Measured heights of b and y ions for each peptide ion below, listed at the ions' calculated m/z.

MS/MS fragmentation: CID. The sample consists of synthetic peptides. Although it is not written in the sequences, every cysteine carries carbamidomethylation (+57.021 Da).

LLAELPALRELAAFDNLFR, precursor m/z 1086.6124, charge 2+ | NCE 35
  427.2551 3 [b4+]
  435.2714 1 [y3+]
  533.7877 4 [y9++]
  540.3392 2 [b5+]
  549.3143 53 [y4+]
  637.3920 1 [b6+]
  664.3413 5 [y5+]
  676.3595 1 [y11++]
  681.4112 2 [b13++]
  708.4291 2 [b7+]
  732.9016 2 [y12++]
  811.4097 4 [y6+]
  812.4589 4 [b15++]
  816.9465 4 [y14++]
  821.5131 1 [b8+]
  869.4803 1 [b16++]
  873.4885 100 [y15++]
  882.4468 7 [y7+]
  926.0223 2 [b17++]
  938.0098 3 [y16++]
  953.4839 10 [y8+]
  973.5283 11 [y17++]
  977.6143 6 [b9+]
  999.5566 1 [b18++]
  1030.0704 6 [y18++]
  1066.5680 16 [y9+]
  1106.6569 2 [b10+]
  1195.6106 6 [y10+]
  1219.7408 3 [b11+]
  1290.7780 3 [b12+]
  1361.8151 6 [b13+]
  1464.7958 1 [y12+]
  1508.8835 4 [b14+]
  1623.9105 36 [b15+]
  1737.9534 1 [b16+]
  1998.1058 1 [b18+]

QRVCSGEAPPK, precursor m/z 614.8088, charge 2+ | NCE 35
  244.1656 24 [y2+]
  285.1670 2 [b2+]
  316.1527 1 [b5++]
  341.2183 65 [y3+]
  384.2354 1 [b3+]
  412.2554 47 [y4+]
  444.7032 5 [b8++]
  493.2296 3 [b9++]
  541.2980 2 [y5+]
  544.2661 3 [b4+]
  550.7795 2 [y10++]
  598.3195 7 [y6+]
  685.3515 4 [y7+]
  688.3195 2 [b6+]
  817.3621 58 [b7+]
  845.3822 2 [y8+]
  888.3992 100 [b8+]
  944.4506 3 [y9+]
  985.4520 8 [b9+]
  1082.5048 4 [b10+]
  1100.5518 4 [y10+]

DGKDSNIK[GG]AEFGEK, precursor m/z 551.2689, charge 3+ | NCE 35
  301.1506 3 [b3+]
  309.1299 1 [b6++]
  333.1768 8 [y3+]
  416.1776 8 [b4+]
  461.7351 50 [y7++]
  480.2453 18 [y4+]
  486.7409 15 [b8++]
  503.2096 3 [b5+]
  518.2771 24 [y8++]
  522.2595 4 [b9++]
  575.2986 5 [y9++]
  586.7808 6 [b10++]
  609.2878 23 [y5+]
  617.2526 21 [b6+]
  618.8146 15 [y10++]
  660.3149 3 [b11++]
  676.3281 9 [y11++]
  680.3250 100 [y6+]
  688.8257 2 [b12++]
  730.3366 30 [b7+]
  740.3755 4 [y12++]
  753.3470 7 [b13++]
  768.8863 9 [y13++]
  922.4629 16 [y7+]
  972.4745 1 [b8+]

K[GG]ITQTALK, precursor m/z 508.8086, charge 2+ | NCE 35
  147.1128 2 [y1+]
  260.1969 7 [y2+]
  293.1714 2 [b4++]
  331.2340 9 [y3+]
  343.6952 2 [b5++]
  356.2292 21 [b2+]
  379.2138 2 [b6++]
  387.7396 2 [y7++]
  432.2816 13 [y4+]
  435.7558 3 [b7++]
  457.2769 13 [b3+]
  560.3402 11 [y5+]
  585.3355 7 [b4+]
  661.3879 100 [y6+]
  686.3832 14 [b5+]
  757.4203 11 [b6+]
  774.4720 6 [y7+]
  870.5043 20 [b7+]

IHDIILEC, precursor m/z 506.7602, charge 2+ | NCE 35
  179.0485 50 [y1+]
  251.1503 3 [b2+]
  308.0911 52 [y2+]
  417.7396 5 [b7++]
  421.1751 48 [y3+]
  479.2613 18 [b4+]
  534.2592 13 [y4+]
  592.3453 62 [b5+]
  705.4294 90 [b6+]
  762.3702 2 [y6+]
  834.4720 100 [b7+]